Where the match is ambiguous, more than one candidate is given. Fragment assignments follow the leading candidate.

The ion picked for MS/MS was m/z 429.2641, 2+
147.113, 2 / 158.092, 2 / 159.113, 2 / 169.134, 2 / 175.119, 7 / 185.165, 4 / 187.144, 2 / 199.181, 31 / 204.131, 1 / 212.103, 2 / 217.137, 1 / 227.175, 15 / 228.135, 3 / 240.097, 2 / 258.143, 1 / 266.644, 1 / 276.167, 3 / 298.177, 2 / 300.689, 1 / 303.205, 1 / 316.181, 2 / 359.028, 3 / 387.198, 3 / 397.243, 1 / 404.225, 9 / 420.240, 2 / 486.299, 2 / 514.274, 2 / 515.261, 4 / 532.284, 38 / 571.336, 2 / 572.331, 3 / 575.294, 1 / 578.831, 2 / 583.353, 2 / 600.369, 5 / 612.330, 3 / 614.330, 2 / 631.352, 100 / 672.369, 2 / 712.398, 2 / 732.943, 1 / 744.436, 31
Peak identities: 158.092 y1-NH3; 175.119 y1; 199.181 a2; 227.175 b2; 228.135 internal-VQ; 266.644 y4 2+; 276.167 y2; 316.181 y5 2+; 387.198 y3-NH3; 404.225 y3; 514.274 y4-H2O; 515.261 y4-NH3; 532.284 y4; 614.330 y5-NH3; 631.352 y5; 744.436 y6
Interpretation: ILVQQTR
Probability: 0.99
PTMs: none | Calculated monoisotopic mass: 856.5131 Da | Mass error: +0.7 ppm | Matched intensity: 82% | Order not shown by the fragments: none

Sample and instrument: Sample from Arabidopsis thaliana. Affinity purification coupled to mass spectrometry in Arabidopsis cell suspension cultures was used to define the composition of the outer kinetochore KMN complex in plants. DSN1, CSM1 (N- and C-terminal GSrhino fusions) and KNL1 (N-terminal fusion) served as baits, each purified in triplicate. Interactors were filtered against a large control AP-MS dataset of non-related baits. Enzyme: trypsin. Measurements were performed with Q Exactive as the instrument.